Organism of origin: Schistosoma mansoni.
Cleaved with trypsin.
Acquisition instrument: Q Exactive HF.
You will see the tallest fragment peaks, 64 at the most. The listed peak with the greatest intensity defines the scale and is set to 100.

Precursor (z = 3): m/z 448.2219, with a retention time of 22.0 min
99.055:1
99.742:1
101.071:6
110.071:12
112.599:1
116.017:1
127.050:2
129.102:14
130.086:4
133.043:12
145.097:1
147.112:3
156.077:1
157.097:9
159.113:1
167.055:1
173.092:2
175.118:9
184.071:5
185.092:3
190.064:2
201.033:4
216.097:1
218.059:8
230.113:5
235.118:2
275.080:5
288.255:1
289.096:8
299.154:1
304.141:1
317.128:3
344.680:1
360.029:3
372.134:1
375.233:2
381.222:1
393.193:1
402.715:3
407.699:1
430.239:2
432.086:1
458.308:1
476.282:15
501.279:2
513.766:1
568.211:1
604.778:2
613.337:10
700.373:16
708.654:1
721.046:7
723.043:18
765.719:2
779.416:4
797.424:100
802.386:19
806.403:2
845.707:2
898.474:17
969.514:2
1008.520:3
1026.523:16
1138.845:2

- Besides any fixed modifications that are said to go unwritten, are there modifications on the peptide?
  Yes, report carbamidomethylation on C3.

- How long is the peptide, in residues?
  13 residues long.

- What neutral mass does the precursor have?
  In daltons, 1341.644, from (m/z − 1.00728) × 3.

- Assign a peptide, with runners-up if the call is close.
  VGC[Carbamidomethyl]GATPSHTSIR (prob. 0.99)

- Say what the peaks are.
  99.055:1 ?
99.742:1 ?
101.071:6 ?
110.071:12 imm H
112.599:1 ?
116.017:1 ?
127.050:2 ?
129.102:14 a2
130.086:4 ?
133.043:12 imm C(cam)
145.097:1 AT-CO internal
147.112:3 ?
156.077:1 ?
157.097:9 b2
159.113:1 ?
167.055:1 ?
173.092:2 AT internal
175.118:9 y1
184.071:5 ?
185.092:3 PS internal
190.064:2 GC[Carbamidomethyl]-CO internal
201.033:4 ?
216.097:1 ?
218.059:8 GC[Carbamidomethyl] internal
230.113:5 GAT internal
235.118:2 ?
275.080:5 GC[Carbamidomethyl]G internal
288.255:1 ?
289.096:8 C[Carbamidomethyl]GA internal
299.154:1 ?
304.141:1 ?
317.128:3 b3
344.680:1 ?
360.029:3 ?
372.134:1 ?
375.233:2 y3
381.222:1 ?
393.193:1 ?
402.715:3 ?
407.699:1 ?
430.239:2 ?
432.086:1 ?
458.308:1 ?
476.282:15 y4
501.279:2 ?
513.766:1 y10++
568.211:1 ?
604.778:2 ?
613.337:10 y5
700.373:16 y6
708.654:1 ?
721.046:7 ?
723.043:18 ?
765.719:2 ?
779.416:4 y7-H2O
797.424:100 y7
802.386:19 ?
806.403:2 ?
845.707:2 ?
898.474:17 y8
969.514:2 y9
1008.520:3 y10-H2O
1026.523:16 y10
1138.845:2 ?